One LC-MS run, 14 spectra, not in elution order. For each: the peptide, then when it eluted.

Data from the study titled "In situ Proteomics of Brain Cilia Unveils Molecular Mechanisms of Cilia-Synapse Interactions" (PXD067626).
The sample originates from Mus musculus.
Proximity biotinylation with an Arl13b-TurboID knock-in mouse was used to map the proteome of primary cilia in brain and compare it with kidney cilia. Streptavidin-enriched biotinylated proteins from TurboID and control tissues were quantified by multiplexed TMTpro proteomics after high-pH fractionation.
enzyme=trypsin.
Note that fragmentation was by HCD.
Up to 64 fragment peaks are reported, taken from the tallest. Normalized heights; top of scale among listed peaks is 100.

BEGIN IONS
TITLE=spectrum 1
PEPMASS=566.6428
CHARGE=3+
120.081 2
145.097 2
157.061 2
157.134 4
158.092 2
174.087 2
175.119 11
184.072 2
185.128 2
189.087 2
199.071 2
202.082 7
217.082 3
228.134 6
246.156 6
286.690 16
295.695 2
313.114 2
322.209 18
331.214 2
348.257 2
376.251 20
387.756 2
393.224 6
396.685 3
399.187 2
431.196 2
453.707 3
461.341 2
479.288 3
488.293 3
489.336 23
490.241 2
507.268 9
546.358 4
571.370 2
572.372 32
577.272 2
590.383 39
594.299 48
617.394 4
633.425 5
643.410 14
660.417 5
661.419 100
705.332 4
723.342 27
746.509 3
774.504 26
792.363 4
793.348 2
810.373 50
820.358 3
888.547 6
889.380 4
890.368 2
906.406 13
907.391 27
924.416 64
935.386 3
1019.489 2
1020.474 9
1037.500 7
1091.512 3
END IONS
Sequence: [+304.2071]-AITALNSESNFAR
Est. probability: 99%
Peaks accounted for: 120.081 = immonium F, 157.134 = AL-CO internal, 158.092 = y1-NH3, 174.087 = NS-CO internal, 175.119 = y1, 184.072 = NS-H2O internal, 185.128 = AL internal, 189.087 = SE-CO internal, 199.071 = SE-H2O internal, 202.082 = NS internal, 217.082 = SE internal, 228.134 = LN internal, 246.156 = y2, 348.257 = a1, 376.251 = b1, 393.224 = y3, 396.685 = y7-H2O^2+, 453.707 = y8-H2O^2+, 461.341 = a2, 489.336 = b2, 490.241 = y4-NH3, 507.268 = y4, 572.372 = b3-H2O, 577.272 = y5-NH3, 590.383 = b3, 594.299 = y5, 633.425 = a4, 643.410 = b4-H2O, 661.419 = b4, 705.332 = y6-H2O, 723.342 = y6, 746.509 = a5, 774.504 = b5, 792.363 = y7-H2O, 793.348 = y7-NH3, 810.373 = y7, 888.547 = b6, 906.406 = y8-H2O, 907.391 = y8-NH3, 924.416 = y8, 1019.489 = y9-H2O, 1020.474 = y9-NH3, 1037.500 = y9, 1091.512 = y10-NH3
Elution time: 51.9 minutes

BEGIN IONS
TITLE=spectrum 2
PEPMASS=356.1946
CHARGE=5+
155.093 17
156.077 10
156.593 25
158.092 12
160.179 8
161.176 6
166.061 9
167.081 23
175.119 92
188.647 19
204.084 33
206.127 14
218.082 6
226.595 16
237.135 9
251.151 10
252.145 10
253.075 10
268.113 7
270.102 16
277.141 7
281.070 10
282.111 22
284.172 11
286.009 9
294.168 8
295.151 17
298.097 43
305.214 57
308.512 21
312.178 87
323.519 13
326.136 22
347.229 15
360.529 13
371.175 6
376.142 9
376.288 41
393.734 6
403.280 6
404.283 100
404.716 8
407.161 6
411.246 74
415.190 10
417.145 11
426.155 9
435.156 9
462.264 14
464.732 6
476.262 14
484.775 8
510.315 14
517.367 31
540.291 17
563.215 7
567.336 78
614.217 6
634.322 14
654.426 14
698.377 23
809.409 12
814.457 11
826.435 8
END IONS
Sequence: [+304.2071]-VLHC[+57.0215]HQMGVVHR
Est. probability: 99%
Peaks accounted for: 156.593 = y2^2+, 158.092 = y1-NH3, 175.119 = y1, 206.127 = y3^2+, 237.135 = VH internal, 251.151 = LH internal, 270.102 = HC[+57.0215]-CO internal, 284.172 = y5^2+, 294.168 = y2-H2O, 295.151 = y2-NH3, 298.097 = HC[+57.0215] internal, 305.214 = cleaved tag, 312.178 = y2, 360.529 = b6^3+, 376.288 = a1, 404.283 = b1, 411.246 = y3, 426.155 = C[+57.0215]HQ internal, 435.156 = HC[+57.0215]H internal, 476.262 = b5^2+, 510.315 = y4, 517.367 = b2, 540.291 = b6^2+, 563.215 = HC[+57.0215]HQ internal, 567.336 = y5, 634.322 = b8^2+, 654.426 = b3, 698.377 = y6, 809.409 = y7-NH3, 814.457 = b4, 826.435 = y7
Elution time: 35.9 minutes

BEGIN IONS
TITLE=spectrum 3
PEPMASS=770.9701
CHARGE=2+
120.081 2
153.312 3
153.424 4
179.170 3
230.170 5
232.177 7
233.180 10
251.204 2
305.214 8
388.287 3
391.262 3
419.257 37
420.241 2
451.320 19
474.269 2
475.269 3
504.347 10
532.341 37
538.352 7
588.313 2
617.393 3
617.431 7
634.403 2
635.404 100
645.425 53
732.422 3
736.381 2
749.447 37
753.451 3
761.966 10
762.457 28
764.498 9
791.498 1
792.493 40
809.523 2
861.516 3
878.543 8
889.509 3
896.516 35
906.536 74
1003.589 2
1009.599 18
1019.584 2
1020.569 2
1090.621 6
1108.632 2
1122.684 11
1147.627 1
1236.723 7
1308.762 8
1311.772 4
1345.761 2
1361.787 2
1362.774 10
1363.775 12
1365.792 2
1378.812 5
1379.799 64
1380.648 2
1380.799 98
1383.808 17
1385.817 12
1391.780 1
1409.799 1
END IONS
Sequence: [+304.2071]-NLLFNPSK[+304.2071]
Est. probability: 99%
Peaks accounted for: 120.081 = immonium F, 305.214 = cleaved tag, 391.262 = a1, 419.257 = b1, 451.320 = y1, 504.347 = a2, 532.341 = b2, 538.352 = y2, 617.393 = y3-H2O, 617.431 = a3, 635.404 = y3, 645.425 = b3, 732.422 = y4-NH3, 749.447 = y4, 761.966 = p-H2O^2+, 762.457 = p-NH3^2+, 764.498 = a4, 792.493 = b4, 878.543 = a5, 889.509 = b5-NH3, 896.516 = y5, 906.536 = b5, 1003.589 = b6, 1009.599 = y6, 1090.621 = b7, 1122.684 = y7
Elution time: 64.3 minutes

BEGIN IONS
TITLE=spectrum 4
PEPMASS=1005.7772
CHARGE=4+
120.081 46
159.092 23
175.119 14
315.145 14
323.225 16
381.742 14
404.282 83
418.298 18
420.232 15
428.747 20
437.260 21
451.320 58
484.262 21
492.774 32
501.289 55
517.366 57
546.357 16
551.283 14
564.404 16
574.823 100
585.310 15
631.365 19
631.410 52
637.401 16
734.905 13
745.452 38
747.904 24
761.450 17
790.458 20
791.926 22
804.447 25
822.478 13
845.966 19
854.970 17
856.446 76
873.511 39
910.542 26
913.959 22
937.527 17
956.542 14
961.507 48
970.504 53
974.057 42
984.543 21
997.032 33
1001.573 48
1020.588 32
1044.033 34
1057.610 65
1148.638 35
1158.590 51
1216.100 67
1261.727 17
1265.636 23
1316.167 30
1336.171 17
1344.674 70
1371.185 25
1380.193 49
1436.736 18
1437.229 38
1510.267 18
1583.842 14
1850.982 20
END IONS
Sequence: [+304.2071]-VLNNQQFLAGTVDTQFIDENPELFQLRPAQNR
Est. probability: 99%
Peaks accounted for: 120.081 = immonium F, 175.119 = y1, 404.282 = b1, 517.366 = b2, 585.310 = y5, 631.410 = b3, 734.905 = y12^2+, 745.452 = b4, 791.926 = y13^2+, 856.446 = y14^2+, 873.511 = b5, 913.959 = y15^2+, 970.504 = y16^2+, 984.543 = b6-NH3, 1001.573 = b6, 1044.033 = y17^2+, 1148.638 = b7, 1158.590 = y19^2+, 1216.100 = y20^2+, 1261.727 = b8, 1265.636 = y21^2+, 1316.167 = y22^2+, 1344.674 = y23^2+, 1371.185 = y24-H2O^2+, 1380.193 = y24^2+, 1436.736 = y25^2+, 1437.229 = y25^2+ iso1, 1510.267 = y26^2+
Elution time: 82.6 minutes

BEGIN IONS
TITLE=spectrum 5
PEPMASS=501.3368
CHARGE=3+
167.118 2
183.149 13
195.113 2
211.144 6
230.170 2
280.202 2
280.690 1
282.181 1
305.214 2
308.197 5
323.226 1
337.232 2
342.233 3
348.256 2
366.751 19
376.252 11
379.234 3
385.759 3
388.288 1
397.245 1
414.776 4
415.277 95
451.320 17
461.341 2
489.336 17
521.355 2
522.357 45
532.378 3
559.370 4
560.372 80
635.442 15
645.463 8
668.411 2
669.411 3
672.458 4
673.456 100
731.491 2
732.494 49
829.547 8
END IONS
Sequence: [+304.2071]-AIALPPIAK[+304.2071]
Est. probability: 99%
Peaks accounted for: 167.118 = PP-CO internal, 183.149 = LP-CO internal, 195.113 = PP internal, 211.144 = LP internal, 282.181 = ALP internal, 305.214 = cleaved tag, 308.197 = LPP internal, 348.256 = a1, 366.751 = y4^2+, 376.252 = b1, 379.234 = ALPP internal, 415.277 = y5^2+, 451.320 = y1, 461.341 = a2, 489.336 = b2, 522.357 = y2, 532.378 = a3, 560.372 = b3, 635.442 = y3, 645.463 = a4, 673.456 = b4, 732.494 = y4, 829.547 = y5
Elution time: 71.8 minutes

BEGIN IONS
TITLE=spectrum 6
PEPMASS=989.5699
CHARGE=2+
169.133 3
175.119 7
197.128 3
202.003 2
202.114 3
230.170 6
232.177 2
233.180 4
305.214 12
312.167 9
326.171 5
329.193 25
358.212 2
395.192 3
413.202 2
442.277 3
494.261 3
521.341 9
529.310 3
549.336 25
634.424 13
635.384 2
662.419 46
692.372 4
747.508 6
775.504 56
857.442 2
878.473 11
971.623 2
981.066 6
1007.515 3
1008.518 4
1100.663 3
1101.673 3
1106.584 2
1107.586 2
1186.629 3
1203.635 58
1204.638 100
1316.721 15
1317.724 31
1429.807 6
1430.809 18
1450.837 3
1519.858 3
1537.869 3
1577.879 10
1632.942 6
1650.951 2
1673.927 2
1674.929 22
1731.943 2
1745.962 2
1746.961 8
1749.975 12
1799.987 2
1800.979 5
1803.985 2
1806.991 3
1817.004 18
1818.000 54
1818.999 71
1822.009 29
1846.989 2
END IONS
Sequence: [+304.2071]-PFLLPVESVYSIPGR
Est. probability: 99%
Peaks accounted for: 175.119 = y1, 305.214 = cleaved tag, 312.167 = y3-NH3, 326.171 = PVE internal, 329.193 = y3, 413.202 = PVES internal, 442.277 = y4, 521.341 = a2, 529.310 = y5, 549.336 = b2, 634.424 = a3, 662.419 = b3, 692.372 = y6, 747.508 = a4, 775.504 = b4, 878.473 = y8, 971.623 = b6, 981.066 = p-NH3^2+, 1007.515 = y9, 1100.663 = b7, 1101.673 = b7 iso1, 1106.584 = y10, 1107.586 = y10 iso1, 1203.635 = y11, 1316.721 = y12, 1429.807 = y13
Elution time: 81.8 minutes

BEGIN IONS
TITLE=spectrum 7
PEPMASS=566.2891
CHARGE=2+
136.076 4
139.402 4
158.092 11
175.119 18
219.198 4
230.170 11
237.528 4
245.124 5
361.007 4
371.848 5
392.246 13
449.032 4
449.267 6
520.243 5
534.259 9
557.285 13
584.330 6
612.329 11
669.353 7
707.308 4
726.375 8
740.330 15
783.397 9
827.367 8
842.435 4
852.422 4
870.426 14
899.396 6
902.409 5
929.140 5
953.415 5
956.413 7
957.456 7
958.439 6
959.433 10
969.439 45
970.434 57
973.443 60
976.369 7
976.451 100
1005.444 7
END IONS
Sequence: [+304.2071]-SGYGGGSSR
Est. probability: 99%
Peaks accounted for: 136.076 = immonium Y, 158.092 = y1-NH3, 175.119 = y1, 245.124 = y2-NH3, 392.246 = b1, 449.267 = b2, 520.243 = y6, 557.285 = p-H2O^2+, 584.330 = a3, 612.329 = b3, 669.353 = b4, 726.375 = b5, 740.330 = y8, 783.397 = b6, 842.435 = a7, 852.422 = b7-H2O, 870.426 = b7, 957.456 = b8
Elution time: 7.1 minutes

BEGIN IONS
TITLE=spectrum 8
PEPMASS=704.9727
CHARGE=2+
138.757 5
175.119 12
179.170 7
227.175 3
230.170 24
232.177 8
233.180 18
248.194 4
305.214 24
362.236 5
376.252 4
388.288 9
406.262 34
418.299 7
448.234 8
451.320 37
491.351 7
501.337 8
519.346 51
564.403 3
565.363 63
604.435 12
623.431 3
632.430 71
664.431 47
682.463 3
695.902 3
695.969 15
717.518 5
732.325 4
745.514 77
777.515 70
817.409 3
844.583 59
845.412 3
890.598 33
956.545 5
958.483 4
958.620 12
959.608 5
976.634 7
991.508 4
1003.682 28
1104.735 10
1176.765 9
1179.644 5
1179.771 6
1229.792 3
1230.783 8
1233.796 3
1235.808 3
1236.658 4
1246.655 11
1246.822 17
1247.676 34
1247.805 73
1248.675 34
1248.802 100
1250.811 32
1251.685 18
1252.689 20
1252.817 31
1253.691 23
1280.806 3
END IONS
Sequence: [+304.2071]-TLILVNK[+304.2071]
Est. probability: 99%
Peaks accounted for: 227.175 = LI internal, 305.214 = cleaved tag, 406.262 = b1, 451.320 = y1, 491.351 = a2, 501.337 = b2-H2O, 519.346 = b2, 565.363 = y2, 604.435 = a3, 632.430 = b3, 664.431 = y3, 695.969 = p-H2O^2+, 717.518 = a4, 745.514 = b4, 777.515 = y4, 844.583 = b5, 890.598 = y5, 958.620 = b6, 1003.682 = y6
Elution time: 64.7 minutes

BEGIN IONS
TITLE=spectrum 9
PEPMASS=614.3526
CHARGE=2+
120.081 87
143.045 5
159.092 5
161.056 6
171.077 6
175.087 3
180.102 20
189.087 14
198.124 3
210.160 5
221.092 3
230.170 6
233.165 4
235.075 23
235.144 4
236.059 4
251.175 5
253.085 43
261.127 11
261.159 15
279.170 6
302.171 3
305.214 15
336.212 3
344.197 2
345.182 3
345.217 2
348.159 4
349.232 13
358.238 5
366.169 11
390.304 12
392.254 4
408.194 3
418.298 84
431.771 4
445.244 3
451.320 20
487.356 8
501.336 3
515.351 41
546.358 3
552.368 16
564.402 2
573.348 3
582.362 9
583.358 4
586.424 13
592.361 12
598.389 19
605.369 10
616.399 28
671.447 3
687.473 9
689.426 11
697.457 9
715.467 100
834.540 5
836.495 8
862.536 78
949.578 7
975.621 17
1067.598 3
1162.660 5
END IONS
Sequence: [+304.2071]-IPTVFLM[+15.9949]S
Est. probability: 99%
Peaks accounted for: 120.081 = immonium F, 189.087 = y2-CH4SO, 233.165 = FL-CO internal, 235.075 = y2-H2O, 253.085 = y2, 261.127 = LM[+15.9949] internal, 261.159 = FL internal, 302.171 = y3-CH4SO, 305.214 = cleaved tag, 348.159 = y3-H2O, 366.169 = y3, 390.304 = a1, 408.194 = FLM[+15.9949] internal, 418.298 = b1, 445.244 = PTVF internal, 487.356 = a2, 515.351 = b2, 598.389 = b3-H2O, 616.399 = b3, 687.473 = a4, 697.457 = b4-H2O, 715.467 = b4, 834.540 = a5, 862.536 = b5, 975.621 = b6
Elution time: 78.2 minutes

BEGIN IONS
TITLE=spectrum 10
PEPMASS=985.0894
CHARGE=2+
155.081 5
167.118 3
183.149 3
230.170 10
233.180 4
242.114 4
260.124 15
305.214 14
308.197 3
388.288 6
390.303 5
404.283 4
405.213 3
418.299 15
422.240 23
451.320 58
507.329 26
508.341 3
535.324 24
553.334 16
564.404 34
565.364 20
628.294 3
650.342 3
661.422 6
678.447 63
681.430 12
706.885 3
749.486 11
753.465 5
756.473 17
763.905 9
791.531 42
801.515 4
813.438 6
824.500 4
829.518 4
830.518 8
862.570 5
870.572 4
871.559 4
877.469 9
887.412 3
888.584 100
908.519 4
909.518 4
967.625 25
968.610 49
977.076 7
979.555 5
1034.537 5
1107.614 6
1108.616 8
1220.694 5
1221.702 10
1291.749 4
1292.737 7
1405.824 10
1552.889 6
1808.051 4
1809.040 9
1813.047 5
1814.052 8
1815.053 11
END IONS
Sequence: [+304.2071]-IFNTQAQIAIGGK[+304.2071]
Est. probability: 99%
Peaks accounted for: 305.214 = cleaved tag, 390.303 = a1, 418.299 = b1, 451.320 = y1, 508.341 = y2, 565.364 = b2, 661.422 = y4-NH3, 678.447 = y4, 749.486 = y5, 862.570 = y6, 908.519 = b5, 909.518 = b5 iso1, 979.555 = b6, 1107.614 = b7, 1108.616 = b7 iso1, 1220.694 = b8
Elution time: 71.6 minutes

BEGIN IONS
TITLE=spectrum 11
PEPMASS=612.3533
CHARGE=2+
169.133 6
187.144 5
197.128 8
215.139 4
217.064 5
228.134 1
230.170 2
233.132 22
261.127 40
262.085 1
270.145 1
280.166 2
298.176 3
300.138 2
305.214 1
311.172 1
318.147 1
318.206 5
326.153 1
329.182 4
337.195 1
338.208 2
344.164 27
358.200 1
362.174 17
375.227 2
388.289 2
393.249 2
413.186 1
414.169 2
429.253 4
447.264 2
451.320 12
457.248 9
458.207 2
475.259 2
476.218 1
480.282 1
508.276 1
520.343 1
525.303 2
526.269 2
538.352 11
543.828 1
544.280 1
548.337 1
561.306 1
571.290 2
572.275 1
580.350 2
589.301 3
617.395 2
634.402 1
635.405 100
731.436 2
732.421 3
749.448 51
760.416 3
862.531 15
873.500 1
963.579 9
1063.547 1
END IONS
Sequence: M[+15.9949]LTINPSK[+304.2071]
Est. probability: 99%
Peaks accounted for: 187.144 = LT-CO internal, 197.128 = b2-CH4SO, 215.139 = LT internal, 228.134 = IN internal, 233.132 = a2, 261.127 = b2, 298.176 = b3-CH4SO, 305.214 = cleaved tag, 311.172 = TIN-H2O internal, 329.182 = TIN internal, 344.164 = b3-H2O, 362.174 = b3, 375.227 = y4^2+, 447.264 = a4, 451.320 = y1, 457.248 = b4-H2O, 475.259 = b4, 520.343 = y2-H2O, 525.303 = b5-CH4SO, 538.352 = y2, 561.306 = a5, 571.290 = b5-H2O, 572.275 = b5-NH3, 580.350 = p-CH4SO^2+, 589.301 = b5, 617.395 = y3-H2O, 635.405 = y3, 731.436 = y4-H2O, 732.421 = y4-NH3, 749.448 = y4, 862.531 = y5, 963.579 = y6
Elution time: 32.3 minutes

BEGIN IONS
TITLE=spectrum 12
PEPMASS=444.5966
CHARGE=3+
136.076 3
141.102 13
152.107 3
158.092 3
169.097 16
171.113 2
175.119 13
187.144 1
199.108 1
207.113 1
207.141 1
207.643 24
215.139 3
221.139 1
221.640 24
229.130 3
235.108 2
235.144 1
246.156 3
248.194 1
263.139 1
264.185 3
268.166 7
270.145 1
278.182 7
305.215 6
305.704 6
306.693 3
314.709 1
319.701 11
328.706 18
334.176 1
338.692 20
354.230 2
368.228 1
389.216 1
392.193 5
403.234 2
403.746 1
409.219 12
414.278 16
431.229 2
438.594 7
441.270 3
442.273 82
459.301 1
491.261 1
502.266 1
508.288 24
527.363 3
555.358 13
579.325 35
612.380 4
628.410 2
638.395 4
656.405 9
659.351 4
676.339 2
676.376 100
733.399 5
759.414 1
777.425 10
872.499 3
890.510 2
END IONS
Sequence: [+304.2071]-HLTPAVYAR
Est. probability: 99%
Peaks accounted for: 136.076 = immonium Y, 141.102 = PA-CO internal, 158.092 = y1-NH3, 169.097 = PA internal, 171.113 = AV internal, 175.119 = y1, 187.144 = LT-CO internal, 199.108 = TP internal, 207.113 = YA-CO internal, 215.139 = LT internal, 221.640 = b1^2+, 229.130 = y2-NH3, 235.108 = YA internal, 235.144 = VY-CO internal, 246.156 = y2, 263.139 = VY internal, 268.166 = PAV internal, 270.145 = TPA internal, 278.182 = b2^2+, 305.215 = cleaved tag, 319.701 = b3-H2O^2+, 328.706 = b3^2+, 334.176 = AVY internal, 338.692 = y6^2+, 368.228 = b4-H2O^2+, 389.216 = y7^2+, 392.193 = y3-NH3, 403.746 = b5-H2O^2+, 409.219 = y3, 414.278 = a1, 431.229 = PAVY internal, 438.594 = p-H2O^3+, 442.273 = b1, 491.261 = y4-NH3, 502.266 = PAVYA internal, 508.288 = y4, 527.363 = a2, 555.358 = b2, 579.325 = y5, 628.410 = a3, 638.395 = b3-H2O, 656.405 = b3, 659.351 = y6-NH3, 676.376 = y6, 759.414 = y7-H2O, 777.425 = y7, 872.499 = y8-H2O, 890.510 = y8
Elution time: 32.7 minutes

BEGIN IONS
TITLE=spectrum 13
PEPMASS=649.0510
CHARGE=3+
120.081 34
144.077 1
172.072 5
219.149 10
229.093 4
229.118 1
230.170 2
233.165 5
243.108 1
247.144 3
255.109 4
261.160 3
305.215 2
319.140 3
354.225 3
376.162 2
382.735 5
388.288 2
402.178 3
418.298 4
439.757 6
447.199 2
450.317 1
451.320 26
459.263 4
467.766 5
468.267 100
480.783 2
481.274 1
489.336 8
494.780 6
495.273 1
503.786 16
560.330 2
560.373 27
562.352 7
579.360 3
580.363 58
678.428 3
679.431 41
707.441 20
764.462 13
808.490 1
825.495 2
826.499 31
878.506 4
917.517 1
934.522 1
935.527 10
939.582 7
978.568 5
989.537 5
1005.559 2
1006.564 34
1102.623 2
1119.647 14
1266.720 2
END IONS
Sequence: [+304.2071]-LAAFGNGALFVEK[+304.2071]
Est. probability: 99%
Peaks accounted for: 120.081 = immonium F, 144.077 = GN-CO internal, 172.072 = GN internal, 219.149 = FV-CO internal, 229.093 = GNG internal, 229.118 = VE internal, 233.165 = LF-CO internal, 243.108 = NGA internal, 247.144 = FV internal, 261.160 = LF internal, 305.215 = cleaved tag, 319.140 = FGN internal, 376.162 = FGNG internal, 418.298 = b1, 451.320 = y1, 489.336 = b2, 560.373 = b3, 562.352 = y2-H2O, 580.363 = y2, 679.431 = y3, 707.441 = b4, 764.462 = b5, 808.490 = y4-H2O, 826.499 = y4, 878.506 = b6, 917.517 = b7-H2O, 935.527 = b7, 939.582 = y5, 978.568 = a8, 989.537 = b8-NH3, 1006.564 = b8, 1102.623 = b9-NH3, 1119.647 = b9, 1266.720 = b10
Elution time: 78.2 minutes

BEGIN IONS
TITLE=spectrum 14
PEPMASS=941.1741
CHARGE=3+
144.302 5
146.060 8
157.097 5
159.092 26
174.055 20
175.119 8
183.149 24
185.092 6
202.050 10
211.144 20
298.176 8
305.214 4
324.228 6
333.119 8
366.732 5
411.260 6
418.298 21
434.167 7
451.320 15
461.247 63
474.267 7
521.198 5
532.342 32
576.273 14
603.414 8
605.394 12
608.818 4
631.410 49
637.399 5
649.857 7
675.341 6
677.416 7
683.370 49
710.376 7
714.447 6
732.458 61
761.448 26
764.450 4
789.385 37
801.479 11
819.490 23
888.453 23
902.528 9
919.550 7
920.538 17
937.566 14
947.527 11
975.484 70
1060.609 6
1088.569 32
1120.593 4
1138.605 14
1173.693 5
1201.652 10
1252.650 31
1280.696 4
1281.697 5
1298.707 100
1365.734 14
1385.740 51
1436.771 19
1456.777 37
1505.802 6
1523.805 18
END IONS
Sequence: [+304.2071]-LNVTSTW[+31.9898]NLASPLLSVNVDGTQR
Est. probability: 90%
Peaks accounted for: 157.097 = SP-CO internal, 159.092 = immonium W, 175.119 = y1, 183.149 = PL-CO internal, 185.092 = SP internal, 211.144 = PL internal, 298.176 = SPL internal, 305.214 = cleaved tag, 324.228 = PLL internal, 333.119 = W[+31.9898]N internal, 411.260 = SPLL internal, 418.298 = b1, 434.167 = TW[+31.9898]N internal, 461.247 = y4, 521.198 = STW[+31.9898]N internal, 532.342 = b2, 576.273 = y5, 603.414 = a3, 631.410 = b3, 649.857 = y12^2+, 675.341 = y6, 714.447 = b4-H2O, 732.458 = b4, 789.385 = y7, 801.479 = b5-H2O, 819.490 = b5, 888.453 = y8, 902.528 = b6-H2O, 920.538 = b6, 975.484 = y9, 1088.569 = y10, 1120.593 = b7-H2O, 1138.605 = b7, 1201.652 = y11, 1252.650 = b8, 1280.696 = y12-H2O, 1281.697 = y12-H2O iso1, 1298.707 = y12, 1365.734 = b9, 1385.740 = y13, 1436.771 = b10, 1456.777 = y14, 1505.802 = b11-H2O, 1523.805 = b11
Elution time: 81.7 minutes